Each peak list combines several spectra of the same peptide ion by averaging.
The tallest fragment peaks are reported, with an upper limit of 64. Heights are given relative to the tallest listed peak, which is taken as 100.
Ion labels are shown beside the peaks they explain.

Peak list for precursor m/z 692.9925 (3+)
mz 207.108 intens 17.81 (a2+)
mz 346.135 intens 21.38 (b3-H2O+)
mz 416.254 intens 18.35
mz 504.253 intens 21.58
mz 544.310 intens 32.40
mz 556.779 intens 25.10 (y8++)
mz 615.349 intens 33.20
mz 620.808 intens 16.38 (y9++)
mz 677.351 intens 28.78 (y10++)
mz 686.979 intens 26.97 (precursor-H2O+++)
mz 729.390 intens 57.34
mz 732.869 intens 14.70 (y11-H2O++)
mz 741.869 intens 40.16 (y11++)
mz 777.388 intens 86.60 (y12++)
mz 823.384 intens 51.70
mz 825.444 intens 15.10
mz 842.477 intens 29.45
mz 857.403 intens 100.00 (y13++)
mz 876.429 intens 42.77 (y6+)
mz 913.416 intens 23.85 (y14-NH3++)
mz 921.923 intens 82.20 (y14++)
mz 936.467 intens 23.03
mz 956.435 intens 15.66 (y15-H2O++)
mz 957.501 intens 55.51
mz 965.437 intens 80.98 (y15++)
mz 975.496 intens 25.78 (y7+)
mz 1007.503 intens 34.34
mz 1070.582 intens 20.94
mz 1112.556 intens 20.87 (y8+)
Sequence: FSEC(cam)AELQHVC(cam)WLEIR, probability 0.99
Modified residues: carbamidomethylation on C4 and carbamidomethylation on C11 | Theoretical neutral mass: 2075.9557 Da | Matched intensity: 63% | Order not fixed by the main ion series: C11-R16

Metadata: Sample origin: Zea mays. Fragmentation | CID.